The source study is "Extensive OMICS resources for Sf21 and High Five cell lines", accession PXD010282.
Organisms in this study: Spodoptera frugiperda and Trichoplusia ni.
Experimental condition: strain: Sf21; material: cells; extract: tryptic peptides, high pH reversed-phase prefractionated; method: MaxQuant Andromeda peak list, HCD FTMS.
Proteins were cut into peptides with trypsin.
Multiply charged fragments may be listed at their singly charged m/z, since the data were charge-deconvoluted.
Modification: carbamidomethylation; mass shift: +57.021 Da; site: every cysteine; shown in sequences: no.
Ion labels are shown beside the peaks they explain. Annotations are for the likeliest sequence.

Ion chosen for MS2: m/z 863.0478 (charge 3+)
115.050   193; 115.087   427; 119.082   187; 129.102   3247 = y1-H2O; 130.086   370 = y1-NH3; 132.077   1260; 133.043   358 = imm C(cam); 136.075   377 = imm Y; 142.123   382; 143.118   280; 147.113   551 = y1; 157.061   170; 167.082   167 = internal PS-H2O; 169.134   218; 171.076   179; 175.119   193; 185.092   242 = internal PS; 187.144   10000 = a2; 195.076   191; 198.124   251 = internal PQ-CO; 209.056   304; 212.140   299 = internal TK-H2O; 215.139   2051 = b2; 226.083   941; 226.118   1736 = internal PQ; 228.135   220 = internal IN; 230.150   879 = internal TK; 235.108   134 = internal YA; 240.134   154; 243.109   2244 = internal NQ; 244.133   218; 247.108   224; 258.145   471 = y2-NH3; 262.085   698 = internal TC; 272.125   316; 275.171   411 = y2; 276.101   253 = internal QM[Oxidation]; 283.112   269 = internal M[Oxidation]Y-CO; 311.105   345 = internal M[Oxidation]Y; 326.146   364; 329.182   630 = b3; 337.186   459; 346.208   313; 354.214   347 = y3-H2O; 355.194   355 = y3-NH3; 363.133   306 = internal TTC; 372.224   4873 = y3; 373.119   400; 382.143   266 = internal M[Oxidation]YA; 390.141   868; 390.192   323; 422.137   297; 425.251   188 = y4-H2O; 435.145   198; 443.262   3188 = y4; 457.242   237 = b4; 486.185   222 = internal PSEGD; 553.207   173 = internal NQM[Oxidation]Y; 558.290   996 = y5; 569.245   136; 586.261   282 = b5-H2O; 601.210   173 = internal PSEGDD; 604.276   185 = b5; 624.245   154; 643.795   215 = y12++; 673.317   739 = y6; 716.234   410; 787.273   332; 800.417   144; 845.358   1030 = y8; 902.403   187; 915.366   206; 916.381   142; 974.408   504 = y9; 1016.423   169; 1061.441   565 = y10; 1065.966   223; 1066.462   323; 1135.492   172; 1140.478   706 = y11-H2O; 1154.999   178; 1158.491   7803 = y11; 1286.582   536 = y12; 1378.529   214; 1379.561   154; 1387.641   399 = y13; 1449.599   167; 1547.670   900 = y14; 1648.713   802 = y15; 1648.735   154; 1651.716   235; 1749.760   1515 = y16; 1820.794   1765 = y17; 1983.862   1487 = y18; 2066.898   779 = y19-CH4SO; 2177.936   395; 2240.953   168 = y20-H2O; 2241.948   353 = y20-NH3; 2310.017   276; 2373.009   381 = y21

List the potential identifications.
TINQM[Oxidation]YATTCTKPSEGDDDAPQK
Confidence: 99%
Alternative assignments: none in contention

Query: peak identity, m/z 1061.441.
At m/z 1061.441 the ion is y10, which denotes the last 10 residues (SEGDDDAPQK), charge 1+.

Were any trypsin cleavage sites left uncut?
Missed sites: 0.

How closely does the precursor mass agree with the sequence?
Theory gives m/z 863.0477; the error is then +0.1 ppm.

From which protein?
LOW QUALITY PROTEIN: eIF-2-alpha kinase activator GCN1 (LOC118266886, A0A9R0EI93, Spodoptera frugiperda), residues 943 to 965 (other genes whose proteins hold it: 1).